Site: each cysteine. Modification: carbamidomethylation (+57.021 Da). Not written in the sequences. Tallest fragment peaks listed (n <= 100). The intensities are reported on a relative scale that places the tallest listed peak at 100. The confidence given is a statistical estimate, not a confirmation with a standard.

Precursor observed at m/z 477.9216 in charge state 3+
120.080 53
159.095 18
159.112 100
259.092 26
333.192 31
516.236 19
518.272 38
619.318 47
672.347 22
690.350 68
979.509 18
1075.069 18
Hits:
1. SVEEALLATGQWK (probable)
PTMs: none | Error: +1.7 ppm | Backbone bonds with an ion: 5 of 12 | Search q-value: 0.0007 | Source protein: Thrombospondin-1 (THBS1, P07996) | Location: 142-154 | Species: Homo sapiens | Precursor neutral mass: 1430.743 Da
Peak identities: 333.19 y(2) +WK | 518.27 y(4) +GQ | 619.32 y(5) +T | 690.35 y(6) +A | 516.24 b(5) | 672.35 y(6)-18 | 159.11 a(2) | 259.09 internal-EE

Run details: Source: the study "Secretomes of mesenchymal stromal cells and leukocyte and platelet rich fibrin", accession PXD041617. This one is from Homo sapiens. Recorded for this sample: material: L-PRF conditioned medium; extract: conditioned medium, 3 kDa ultrafiltration. Proteins were proteolysed with trypsin. How were the spectra acquired? On LTQ Orbitrap Elite, using HCD.